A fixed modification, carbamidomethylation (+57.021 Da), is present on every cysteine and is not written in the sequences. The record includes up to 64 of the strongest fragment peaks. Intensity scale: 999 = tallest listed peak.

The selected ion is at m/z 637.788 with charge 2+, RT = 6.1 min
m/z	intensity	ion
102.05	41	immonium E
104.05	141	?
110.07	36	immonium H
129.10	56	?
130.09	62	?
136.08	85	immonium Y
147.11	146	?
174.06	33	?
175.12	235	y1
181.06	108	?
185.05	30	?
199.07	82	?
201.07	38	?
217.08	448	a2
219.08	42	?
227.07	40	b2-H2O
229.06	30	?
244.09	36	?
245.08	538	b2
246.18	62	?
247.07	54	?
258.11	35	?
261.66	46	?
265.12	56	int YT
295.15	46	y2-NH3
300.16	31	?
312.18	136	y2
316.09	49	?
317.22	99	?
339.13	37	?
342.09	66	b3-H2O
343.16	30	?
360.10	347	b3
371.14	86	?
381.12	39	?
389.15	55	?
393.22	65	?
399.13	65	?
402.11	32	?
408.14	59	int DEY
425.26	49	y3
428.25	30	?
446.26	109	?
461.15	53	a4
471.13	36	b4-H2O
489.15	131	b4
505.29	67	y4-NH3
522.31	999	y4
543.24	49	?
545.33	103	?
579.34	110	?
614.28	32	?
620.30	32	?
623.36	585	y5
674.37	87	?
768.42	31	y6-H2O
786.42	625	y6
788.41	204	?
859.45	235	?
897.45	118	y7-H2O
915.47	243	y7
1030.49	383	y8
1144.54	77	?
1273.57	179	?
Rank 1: DEDEYTPLHR - secure
Modified residues: none
Monoisotopic mass: 1273.5575 Da
Matched intensity: 66%
Bond coverage: 8 of 9
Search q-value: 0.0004

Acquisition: enzyme=trypsin. Analysis was carried out on Orbitrap Fusion Lumos.